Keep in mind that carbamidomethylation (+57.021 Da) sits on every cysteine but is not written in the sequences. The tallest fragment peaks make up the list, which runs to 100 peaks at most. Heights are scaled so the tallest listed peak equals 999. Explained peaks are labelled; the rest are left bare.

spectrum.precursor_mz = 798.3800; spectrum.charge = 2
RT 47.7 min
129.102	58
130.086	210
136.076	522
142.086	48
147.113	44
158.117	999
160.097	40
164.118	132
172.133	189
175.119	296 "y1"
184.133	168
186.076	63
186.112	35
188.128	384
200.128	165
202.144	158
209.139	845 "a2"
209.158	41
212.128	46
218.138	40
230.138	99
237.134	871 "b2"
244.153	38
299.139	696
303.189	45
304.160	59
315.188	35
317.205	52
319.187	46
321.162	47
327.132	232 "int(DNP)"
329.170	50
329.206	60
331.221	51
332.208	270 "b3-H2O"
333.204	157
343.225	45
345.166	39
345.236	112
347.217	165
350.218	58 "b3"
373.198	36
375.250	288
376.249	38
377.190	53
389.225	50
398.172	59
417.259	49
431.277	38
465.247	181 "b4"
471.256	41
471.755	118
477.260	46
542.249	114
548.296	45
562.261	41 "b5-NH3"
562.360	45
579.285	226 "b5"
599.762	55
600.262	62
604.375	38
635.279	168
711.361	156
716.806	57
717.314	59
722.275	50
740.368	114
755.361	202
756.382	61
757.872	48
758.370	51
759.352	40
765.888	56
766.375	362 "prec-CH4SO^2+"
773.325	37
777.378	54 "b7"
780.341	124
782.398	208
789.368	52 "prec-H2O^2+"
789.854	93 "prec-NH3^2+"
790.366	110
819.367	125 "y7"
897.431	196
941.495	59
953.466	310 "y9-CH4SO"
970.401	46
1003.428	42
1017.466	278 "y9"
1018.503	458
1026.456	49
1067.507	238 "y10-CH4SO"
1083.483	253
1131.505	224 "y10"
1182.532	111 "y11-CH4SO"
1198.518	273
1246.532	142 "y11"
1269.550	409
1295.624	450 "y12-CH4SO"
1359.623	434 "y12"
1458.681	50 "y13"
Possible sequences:
1. HVLDNPTPEM[+15.9949]EAAR | highly likely
Modifications: oxidation on M10
Calculated mass: 1594.7410 Da
Precursor error: +2.8 ppm
Share of listed intensity explained: 38%
Bond coverage: 7 of 13
Protein: SLAIN motif-containing protein 1 (SLAIN1, Q8ND83)
Protein positions: 211-224
Species: Homo sapiens
Neutral mass: 1594.745 Da
Residues whose order the peaks leave open: P6-T7, P8-A13

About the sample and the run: The specimen is from Homo sapiens. Experimental condition: run type: fraction series; strain: HEK293; material: cells; dose: 250 µg peptide; fraction: 03. The peptides come from proteins digested with trypsin. These are HCD spectra.